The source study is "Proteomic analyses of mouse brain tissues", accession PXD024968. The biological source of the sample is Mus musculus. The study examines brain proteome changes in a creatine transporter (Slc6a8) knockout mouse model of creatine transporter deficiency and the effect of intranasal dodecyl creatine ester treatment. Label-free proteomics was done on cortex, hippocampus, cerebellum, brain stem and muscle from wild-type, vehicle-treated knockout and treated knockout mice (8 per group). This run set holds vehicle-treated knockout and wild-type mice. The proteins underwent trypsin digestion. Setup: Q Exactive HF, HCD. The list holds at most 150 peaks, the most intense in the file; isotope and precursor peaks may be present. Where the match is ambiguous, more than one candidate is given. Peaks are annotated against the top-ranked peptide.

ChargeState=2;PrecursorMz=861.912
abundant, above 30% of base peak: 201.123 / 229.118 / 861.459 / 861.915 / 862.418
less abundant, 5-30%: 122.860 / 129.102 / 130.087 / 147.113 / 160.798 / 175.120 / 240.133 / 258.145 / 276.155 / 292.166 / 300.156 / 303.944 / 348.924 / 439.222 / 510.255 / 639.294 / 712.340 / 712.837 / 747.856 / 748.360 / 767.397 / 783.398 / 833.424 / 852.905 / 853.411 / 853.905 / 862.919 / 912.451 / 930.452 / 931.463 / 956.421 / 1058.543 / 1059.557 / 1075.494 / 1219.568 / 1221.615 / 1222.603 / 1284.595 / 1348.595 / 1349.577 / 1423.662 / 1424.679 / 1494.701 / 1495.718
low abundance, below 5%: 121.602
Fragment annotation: 147.113 is y1 +K, 276.155 is y2 +E, 439.222 is y3 +Y, 510.255 is y4 +A, 639.294 is y5 +E, 767.397 is y6 +K, 930.452 is y7 +Y, 1058.543 is y8 +K, 1221.615 is y9 +Y, 1423.662 is y11 +SD, 712.340 is y11 2+, 1494.701 is y12 +A, 747.856 is y12 2+, 229.118 is b2 +DI, 300.156 is b3 +A, 956.421 is b8, 1284.595 is b11 +KEA, 129.102 is y1-H2O, 130.087 is y1-NH3, 258.145 is y2-H2O, 912.451 is y7-H2O, 201.123 is a2, 852.905 is precursor-H2O 2+, 853.411 is precursor-NH3 2+, 861.915 is precursor 2+, 292.166 is internal YK, 712.837 is y11 2+ isotope, 748.360 is y12 2+ isotope, 853.905 is precursor-NH3 2+ isotope, 862.418 is precursor 2+ isotope, 862.919 is precursor 2+ 2nd isotope, 931.463 is y7 isotope
Possible peptides:
- DIASDYKYKEAYEK: 0.99
Molecular formula: C78H115N17O27
Bond coverage: 11 of 13
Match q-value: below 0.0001
Source protein: Nebulin (Neb, A0A571BF58)
Protein positions: 3997-4010
Protein's organism: Mus musculus
Neutral mass: 1721.809 Da
Residues the ladder does not order: D1-I2, S4-D5